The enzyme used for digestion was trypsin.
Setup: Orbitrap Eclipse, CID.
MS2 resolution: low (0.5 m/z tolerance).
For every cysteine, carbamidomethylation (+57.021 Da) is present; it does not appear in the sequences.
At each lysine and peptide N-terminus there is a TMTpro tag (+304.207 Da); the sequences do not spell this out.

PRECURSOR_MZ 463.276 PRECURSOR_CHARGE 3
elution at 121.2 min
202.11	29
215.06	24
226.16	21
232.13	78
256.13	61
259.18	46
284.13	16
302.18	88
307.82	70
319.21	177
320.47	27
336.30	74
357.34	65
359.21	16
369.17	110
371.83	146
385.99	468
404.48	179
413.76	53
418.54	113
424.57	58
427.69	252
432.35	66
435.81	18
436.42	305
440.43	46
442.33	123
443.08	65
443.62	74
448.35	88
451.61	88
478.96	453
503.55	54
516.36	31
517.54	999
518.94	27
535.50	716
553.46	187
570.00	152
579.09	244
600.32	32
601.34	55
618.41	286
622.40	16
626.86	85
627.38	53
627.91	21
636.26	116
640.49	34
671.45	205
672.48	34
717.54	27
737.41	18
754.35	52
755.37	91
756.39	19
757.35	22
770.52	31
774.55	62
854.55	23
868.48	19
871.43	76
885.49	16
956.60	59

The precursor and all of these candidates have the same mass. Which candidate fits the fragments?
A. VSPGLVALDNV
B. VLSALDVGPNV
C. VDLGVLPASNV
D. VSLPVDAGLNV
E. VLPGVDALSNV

E, which is VLPGVDALSNV. The matched b and y ions number 2 for A, 6 for B, 6 for C, 2 for D and 14 for E.

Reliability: confident
Fragment matches:
232.13	y2
302.18	y3-NH3
319.21	y3
385.99	b5^2
404.48	b1
432.35	y4
478.96	b7^2
517.54	b2
535.50	b8^2
570.00	b9-H2O^2
579.09	b9^2
618.41	y6
626.86	b10-H2O^2
636.26	b10^2
671.45	b4
672.48	b4 isotope
717.54	y7
770.52	b5
774.55	y8
871.43	y9
885.49	b6
956.60	b7